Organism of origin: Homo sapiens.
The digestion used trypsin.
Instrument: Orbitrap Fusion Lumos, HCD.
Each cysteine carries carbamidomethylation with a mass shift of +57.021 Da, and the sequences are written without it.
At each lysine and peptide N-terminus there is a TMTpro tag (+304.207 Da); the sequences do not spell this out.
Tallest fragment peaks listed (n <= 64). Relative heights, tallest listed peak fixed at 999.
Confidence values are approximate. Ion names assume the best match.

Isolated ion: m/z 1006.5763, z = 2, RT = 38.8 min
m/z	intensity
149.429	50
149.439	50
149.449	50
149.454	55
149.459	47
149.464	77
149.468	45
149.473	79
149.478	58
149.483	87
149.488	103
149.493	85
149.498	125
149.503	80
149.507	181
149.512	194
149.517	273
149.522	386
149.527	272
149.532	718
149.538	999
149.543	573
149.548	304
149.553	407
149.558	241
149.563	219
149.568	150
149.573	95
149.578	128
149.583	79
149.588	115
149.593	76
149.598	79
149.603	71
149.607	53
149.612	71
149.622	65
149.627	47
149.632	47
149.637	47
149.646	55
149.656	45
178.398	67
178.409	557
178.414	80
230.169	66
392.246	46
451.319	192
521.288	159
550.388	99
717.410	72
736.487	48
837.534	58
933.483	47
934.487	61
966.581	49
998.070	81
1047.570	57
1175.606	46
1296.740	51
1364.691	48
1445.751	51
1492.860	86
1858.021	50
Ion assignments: 451.319 y1+ | 550.388 y2+ | 736.487 y4+ | 837.534 y5+ | 966.581 y6+ | 392.246 b1+ | 521.288 b2+ | 717.410 b4+ | 933.483 b6+ | 1175.606 b8+
Peptide call: SEPVSEIETSVVK
Assignment confidence: 90%
Next best: none
Mass error: +2.3 ppm
Backbone bonds with an ion: 9 of 12
Protein match: Pleckstrin homology domain-containing family A member 5 (PLEKHA5, Q9HAU0)
Position in protein: 828-840
Species: Homo sapiens